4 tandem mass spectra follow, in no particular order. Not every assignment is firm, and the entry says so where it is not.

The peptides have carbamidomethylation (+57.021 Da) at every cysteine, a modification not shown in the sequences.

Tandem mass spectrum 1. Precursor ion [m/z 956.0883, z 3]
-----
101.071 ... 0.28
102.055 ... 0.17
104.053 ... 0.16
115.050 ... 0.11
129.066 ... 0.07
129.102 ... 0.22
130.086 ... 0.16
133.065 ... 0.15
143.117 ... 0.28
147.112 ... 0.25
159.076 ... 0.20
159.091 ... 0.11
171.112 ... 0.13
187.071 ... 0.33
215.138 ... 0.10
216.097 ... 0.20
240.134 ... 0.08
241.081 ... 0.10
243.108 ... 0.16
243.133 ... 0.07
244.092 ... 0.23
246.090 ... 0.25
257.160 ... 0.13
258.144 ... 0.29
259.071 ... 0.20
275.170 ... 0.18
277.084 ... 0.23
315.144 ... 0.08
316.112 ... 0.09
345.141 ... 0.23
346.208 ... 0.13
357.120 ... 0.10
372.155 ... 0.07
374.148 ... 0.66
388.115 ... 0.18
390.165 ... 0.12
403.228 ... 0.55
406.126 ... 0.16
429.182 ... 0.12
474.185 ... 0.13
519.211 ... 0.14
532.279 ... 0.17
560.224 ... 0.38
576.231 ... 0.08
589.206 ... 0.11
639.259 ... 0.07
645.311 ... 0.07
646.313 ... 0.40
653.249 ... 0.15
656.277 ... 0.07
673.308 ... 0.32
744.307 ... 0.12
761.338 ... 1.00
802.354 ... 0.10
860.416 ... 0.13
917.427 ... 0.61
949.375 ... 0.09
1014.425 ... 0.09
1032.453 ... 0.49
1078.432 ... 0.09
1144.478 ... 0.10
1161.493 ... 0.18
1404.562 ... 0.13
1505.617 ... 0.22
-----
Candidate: MNQWLEM(+15.99)EIGITGGEEDGVNNEAADK
Confidence: firm
Share of listed intensity explained: 77%
Source protein: Fructose-bisphosphate aldolase (DASC09_045880, A0AAV5QQR6)
Observed mass: 2865.243 Da
Order taken from the database: M1-N2, I9-I11, G13-E15, N20-D25
Marked peaks:
101.071,imm(Q)
102.055,imm(E)
104.053,imm(M)
115.050,internal GG
129.102,y1-H2O
130.086,y1-NH3
143.117,internal IG-CO
147.112,y1
159.076,internal TG
159.091,imm(W)
171.112,internal IG
187.071,internal GE
215.138,internal IT
216.097,internal TGG
243.108,internal NQ
243.133,internal LE
244.092,internal NE
246.090,b2
259.071,internal EM(+15.99)-H2O
277.084,internal EM(+15.99)
315.144,y6-H2O++
316.112,internal GEE
345.141,internal TGGE
357.120,b3-NH3
372.155,internal LEM(+15.99)-H2O
374.148,b3
388.115,internal EM(+15.99)E-H2O
390.165,internal LEM(+15.99)
406.126,internal EM(+15.99)E
519.211,internal LEM(+15.99)E
560.224,b4
645.311,a5
656.277,b5-NH3
673.308,b5
744.307,y7-NH3
761.338,y7
802.354,b6
860.416,y8
917.427,y9
949.375,b7
1014.425,y10-H2O
1032.453,y10
1078.432,b8
1144.478,y11-NH3
1161.493,y11
1404.562,y14
1505.617,y15

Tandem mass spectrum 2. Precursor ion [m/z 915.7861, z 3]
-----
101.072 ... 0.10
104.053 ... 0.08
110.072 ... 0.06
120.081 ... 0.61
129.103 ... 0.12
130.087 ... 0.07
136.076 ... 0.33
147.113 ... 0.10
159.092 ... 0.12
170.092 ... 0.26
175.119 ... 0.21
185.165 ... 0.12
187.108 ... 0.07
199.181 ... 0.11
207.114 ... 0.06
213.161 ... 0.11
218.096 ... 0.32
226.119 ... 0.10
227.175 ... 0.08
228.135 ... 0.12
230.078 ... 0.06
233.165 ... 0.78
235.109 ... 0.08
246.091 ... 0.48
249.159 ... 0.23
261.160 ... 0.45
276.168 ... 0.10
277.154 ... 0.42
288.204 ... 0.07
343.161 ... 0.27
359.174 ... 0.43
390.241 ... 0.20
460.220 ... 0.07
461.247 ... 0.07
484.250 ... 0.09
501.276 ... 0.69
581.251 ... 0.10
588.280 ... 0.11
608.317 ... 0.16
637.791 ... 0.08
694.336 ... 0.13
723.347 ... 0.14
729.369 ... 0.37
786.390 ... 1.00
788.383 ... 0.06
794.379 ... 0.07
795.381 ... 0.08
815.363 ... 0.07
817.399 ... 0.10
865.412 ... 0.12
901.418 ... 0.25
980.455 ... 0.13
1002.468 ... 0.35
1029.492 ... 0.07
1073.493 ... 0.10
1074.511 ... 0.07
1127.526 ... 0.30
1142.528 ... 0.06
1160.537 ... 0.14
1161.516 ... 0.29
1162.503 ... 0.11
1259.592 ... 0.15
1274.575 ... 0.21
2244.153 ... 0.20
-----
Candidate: NMITGAAQMDGAILVVSATDGPMPQTR
Confidence: firm
Share of listed intensity explained: 49%
Observed mass: 2744.336 Da
Order taken from the database: N1-M2, G5-A6, A7-A12, L14-V15, P22-M23, P24-Q25
Marked peaks:
101.072,imm(Q)
104.053,imm(M)
175.119,y1
185.165,internal LV-CO
187.108,internal VS
199.181,internal IL-CO
213.161,internal LV
218.096,a2
226.119,internal PQ
227.175,internal IL
246.091,b2
276.168,y2
359.174,b3
460.220,b4
484.250,y4-NH3
501.276,y4
588.280,b6
729.369,y6
786.390,y7
901.418,y8
1002.468,y9
1073.493,y10
1142.528,y11-H2O
1160.537,y11
1161.516,b12
1259.592,y12
1274.575,b13

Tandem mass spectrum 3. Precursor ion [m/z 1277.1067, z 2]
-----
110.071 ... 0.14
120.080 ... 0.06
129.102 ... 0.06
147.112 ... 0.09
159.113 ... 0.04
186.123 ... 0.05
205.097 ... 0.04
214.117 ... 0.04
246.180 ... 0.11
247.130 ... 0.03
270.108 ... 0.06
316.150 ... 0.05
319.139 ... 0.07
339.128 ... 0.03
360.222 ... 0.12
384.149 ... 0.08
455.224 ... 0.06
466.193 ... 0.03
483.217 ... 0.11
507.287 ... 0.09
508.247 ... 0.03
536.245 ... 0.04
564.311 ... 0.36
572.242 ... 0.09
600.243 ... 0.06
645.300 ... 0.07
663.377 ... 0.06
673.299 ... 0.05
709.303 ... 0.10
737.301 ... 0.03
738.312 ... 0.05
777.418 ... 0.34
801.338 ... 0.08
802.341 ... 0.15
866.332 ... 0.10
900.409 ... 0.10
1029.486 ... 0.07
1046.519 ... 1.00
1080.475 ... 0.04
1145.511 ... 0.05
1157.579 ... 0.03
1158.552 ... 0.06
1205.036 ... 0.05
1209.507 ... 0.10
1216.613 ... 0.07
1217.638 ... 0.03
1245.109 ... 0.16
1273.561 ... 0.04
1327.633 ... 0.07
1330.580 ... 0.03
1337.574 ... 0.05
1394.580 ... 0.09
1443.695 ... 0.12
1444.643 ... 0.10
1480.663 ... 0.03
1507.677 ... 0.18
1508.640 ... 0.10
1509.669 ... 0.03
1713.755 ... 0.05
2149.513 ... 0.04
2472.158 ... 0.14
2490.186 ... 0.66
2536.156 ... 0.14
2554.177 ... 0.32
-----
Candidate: SVEM(+15.99)HHETLEQGLPGDNVGFNVK
Confidence: firm
Share of listed intensity explained: 62%
Observed mass: 2552.199 Da
Order taken from the database: S1-E3, M4-H5, T8-L9, P14-D16
Marked peaks:
110.071,imm(H)
120.080,imm(F)
129.102,y1-H2O
147.112,y1
159.113,a2
186.123,internal NV-CO
205.097,internal GF
214.117,internal NV
246.180,y2
270.108,internal PGD
316.150,b3
319.139,internal GFN
360.222,y3
384.149,internal PGDN
483.217,internal PGDNV
507.287,y4
536.245,b5-CH4SO
564.311,y5
572.242,a5
600.243,b5
663.377,y6
673.299,b6-CH4SO
709.303,a6
737.301,b6
777.418,y7
802.341,b7-CH4SO
866.332,b7
1029.486,y10-NH3
1046.519,y10
1080.475,b9
1145.511,b21-H2O++
1209.507,b10
1216.613,y12
1327.633,y13-NH3
1337.574,b11
1394.580,b12
1507.677,b13

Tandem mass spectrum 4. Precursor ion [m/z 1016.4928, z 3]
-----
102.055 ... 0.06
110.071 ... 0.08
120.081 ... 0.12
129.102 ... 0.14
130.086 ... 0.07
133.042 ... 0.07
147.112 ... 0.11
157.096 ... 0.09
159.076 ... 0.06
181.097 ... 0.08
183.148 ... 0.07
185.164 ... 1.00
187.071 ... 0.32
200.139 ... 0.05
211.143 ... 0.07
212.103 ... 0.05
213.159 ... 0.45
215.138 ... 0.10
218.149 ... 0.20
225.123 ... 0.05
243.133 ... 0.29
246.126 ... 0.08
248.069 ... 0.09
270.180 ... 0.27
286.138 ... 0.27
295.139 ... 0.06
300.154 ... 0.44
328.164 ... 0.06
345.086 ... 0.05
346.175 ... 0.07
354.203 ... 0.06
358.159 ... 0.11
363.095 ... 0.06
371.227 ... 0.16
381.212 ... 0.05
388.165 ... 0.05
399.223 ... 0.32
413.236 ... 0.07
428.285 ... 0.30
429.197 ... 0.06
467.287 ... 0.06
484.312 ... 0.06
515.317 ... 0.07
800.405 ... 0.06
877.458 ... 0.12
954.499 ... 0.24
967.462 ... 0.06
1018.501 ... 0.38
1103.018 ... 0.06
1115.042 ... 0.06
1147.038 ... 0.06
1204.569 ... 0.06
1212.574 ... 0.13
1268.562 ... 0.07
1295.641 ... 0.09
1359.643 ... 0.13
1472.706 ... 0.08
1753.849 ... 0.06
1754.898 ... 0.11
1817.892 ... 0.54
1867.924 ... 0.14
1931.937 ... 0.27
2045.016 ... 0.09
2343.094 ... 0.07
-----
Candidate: LVGELEDSCINPTFIFGHPQMM(+15.99)SPLAK
Confidence: tentative
Alternative assignments: LVGELEDSCINPTFIFGHPQM(+15.99)MSPLAK - tentative
Source protein: Lysine--tRNA ligase (DASC09_045030, A0AAV5QQV0)
Observed mass: 3046.457 Da
Marked peaks, taking the likeliest candidate:
102.055,imm(E)
110.071,imm(H)
120.081,imm(F)
129.102,y1-H2O
130.086,y1-NH3
133.042,imm(C(cam))
147.112,y1
157.096,internal VG
159.076,internal GE-CO
183.148,internal PL-CO
185.164,a2
187.071,internal GE
200.139,y2-H2O
211.143,internal PL
212.103,internal NP
213.159,b2
215.138,internal EL-CO
218.149,y2
225.123,internal EL-H2O
243.133,internal EL
248.069,internal SC
270.180,b3
286.138,internal VGE
300.154,internal GEL
328.164,internal PTF-H2O
345.086,internal DSC-H2O
346.175,internal PTF
358.159,internal LED
363.095,internal DSC
371.227,a4
381.212,b4-H2O
388.165,internal CIN
399.223,b4
428.285,y4
429.197,internal GELE
515.317,y5
954.499,y9-CH4SO
1018.501,y9
1103.018,y19++
1212.574,y11
1268.562,y22++
1295.641,y12-CH4SO
1359.643,y12
1817.892,y16
1931.937,y17
2045.016,y18

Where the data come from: Protein cleavage by trypsin. Run on Q Exactive. Where isotope peaks gave a fragment's charge, it was converted to its singly charged m/z.